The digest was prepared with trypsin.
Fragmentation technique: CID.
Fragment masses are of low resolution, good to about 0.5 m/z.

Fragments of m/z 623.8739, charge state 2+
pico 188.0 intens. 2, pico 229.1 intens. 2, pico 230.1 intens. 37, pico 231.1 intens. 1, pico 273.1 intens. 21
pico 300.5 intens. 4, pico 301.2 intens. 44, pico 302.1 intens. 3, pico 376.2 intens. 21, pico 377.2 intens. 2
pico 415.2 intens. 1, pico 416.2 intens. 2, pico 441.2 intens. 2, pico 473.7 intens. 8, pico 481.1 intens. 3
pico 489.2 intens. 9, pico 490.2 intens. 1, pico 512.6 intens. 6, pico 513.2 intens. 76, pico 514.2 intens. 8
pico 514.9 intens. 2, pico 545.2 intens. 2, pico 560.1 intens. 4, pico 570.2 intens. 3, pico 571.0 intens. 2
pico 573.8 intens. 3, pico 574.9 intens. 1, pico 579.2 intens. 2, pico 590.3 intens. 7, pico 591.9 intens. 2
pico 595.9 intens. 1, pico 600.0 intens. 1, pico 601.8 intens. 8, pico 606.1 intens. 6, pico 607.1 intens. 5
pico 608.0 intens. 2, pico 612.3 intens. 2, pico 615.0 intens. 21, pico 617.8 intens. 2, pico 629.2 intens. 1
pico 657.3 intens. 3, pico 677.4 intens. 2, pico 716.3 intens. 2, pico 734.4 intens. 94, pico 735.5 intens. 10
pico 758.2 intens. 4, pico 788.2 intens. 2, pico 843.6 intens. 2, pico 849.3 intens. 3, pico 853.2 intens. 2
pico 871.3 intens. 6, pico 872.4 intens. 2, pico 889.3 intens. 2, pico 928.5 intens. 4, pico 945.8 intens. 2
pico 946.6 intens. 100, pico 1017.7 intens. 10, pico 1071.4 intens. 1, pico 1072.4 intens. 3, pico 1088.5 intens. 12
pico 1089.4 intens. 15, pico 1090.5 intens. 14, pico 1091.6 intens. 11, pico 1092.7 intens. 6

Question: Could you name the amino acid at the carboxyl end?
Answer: K, lysine.

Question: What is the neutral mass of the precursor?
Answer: From (m/z − 1.00728) × 2 we get 1245.733 Da.

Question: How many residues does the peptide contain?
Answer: The peptide is 8 residues long.

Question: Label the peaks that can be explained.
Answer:
a1: 273.1
b1: 301.2
y1: 376.2
y1 13C: 377.2
y7^2: 473.7
y2: 489.2
y2 13C: 490.2
b3: 513.2
b3 13C: 514.2
b4: 570.2
y3: 590.3
p-H2O^2: 615.0
b5: 657.3
y4: 677.4
y5-H2O: 716.3
y5: 734.4
y5 13C: 735.5
b6: 758.2
y6: 849.3
b7: 871.3
b7 13C: 872.4
y7-H2O: 928.5
y7: 946.6

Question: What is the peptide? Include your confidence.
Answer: (+229.16)-APDGSTLK(+229.16)
Match confidence: firm
Alternative assignments: n/a

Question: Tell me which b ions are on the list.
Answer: b1, b3, b4, b5, b6 and b7.

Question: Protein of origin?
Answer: Solute carrier family 26 member 6 (SLC26A6, Q9BXS9), residues 652 to 659.

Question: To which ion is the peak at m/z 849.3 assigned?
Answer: m/z 849.3, ion y6, the last 6 residues (DGSTLK), charge 1+.

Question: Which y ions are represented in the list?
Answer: y1, y2, y3, y4, y5, y6 and y7.